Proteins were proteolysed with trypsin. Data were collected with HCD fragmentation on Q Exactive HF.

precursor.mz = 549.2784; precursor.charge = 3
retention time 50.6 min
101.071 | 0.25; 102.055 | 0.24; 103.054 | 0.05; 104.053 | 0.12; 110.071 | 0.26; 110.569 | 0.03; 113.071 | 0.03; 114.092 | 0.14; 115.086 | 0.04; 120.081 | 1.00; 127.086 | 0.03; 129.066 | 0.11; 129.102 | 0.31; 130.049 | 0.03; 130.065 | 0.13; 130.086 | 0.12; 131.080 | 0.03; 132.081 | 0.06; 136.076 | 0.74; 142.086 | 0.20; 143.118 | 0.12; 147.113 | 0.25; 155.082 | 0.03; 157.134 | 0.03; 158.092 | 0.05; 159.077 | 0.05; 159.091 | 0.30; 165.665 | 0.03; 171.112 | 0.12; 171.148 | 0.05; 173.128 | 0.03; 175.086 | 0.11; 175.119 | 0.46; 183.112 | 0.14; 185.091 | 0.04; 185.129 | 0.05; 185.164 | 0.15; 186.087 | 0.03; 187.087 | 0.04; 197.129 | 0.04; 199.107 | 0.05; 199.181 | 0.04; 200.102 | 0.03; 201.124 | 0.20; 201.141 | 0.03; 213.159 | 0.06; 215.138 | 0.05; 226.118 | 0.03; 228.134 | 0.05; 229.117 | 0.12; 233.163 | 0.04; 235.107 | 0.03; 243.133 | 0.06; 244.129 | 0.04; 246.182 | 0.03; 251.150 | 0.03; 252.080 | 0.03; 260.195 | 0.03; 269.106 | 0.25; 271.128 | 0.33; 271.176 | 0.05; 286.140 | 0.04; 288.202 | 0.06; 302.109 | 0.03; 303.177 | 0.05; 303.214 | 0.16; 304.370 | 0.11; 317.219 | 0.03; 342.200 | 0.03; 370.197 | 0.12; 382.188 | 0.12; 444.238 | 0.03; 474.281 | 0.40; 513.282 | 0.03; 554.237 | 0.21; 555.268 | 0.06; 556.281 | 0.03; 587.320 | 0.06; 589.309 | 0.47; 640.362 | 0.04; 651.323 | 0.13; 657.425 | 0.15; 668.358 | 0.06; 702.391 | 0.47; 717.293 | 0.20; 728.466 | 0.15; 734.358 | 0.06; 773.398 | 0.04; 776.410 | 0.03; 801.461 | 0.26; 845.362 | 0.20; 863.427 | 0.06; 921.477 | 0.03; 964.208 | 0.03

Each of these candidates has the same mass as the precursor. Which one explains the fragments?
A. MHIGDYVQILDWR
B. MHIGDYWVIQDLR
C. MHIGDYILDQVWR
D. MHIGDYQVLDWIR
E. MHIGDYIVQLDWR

Pick D, MHIGDYQVLDWIR.

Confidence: 0.99
Fragment matches: 101.07 immonium Q, 104.05 immonium M, 110.07 immonium H, 136.08 immonium Y, 158.09 y1-NH3, 159.09 immonium W, 175.12 y1, 269.11 b2, 271.18 y2-NH3, 286.14 int(IGD), 288.20 y2, 382.19 b3, 474.28 y3, 554.24 b5, 589.31 y4, 702.39 y5, 717.29 b6, 801.46 y6, 845.36 b7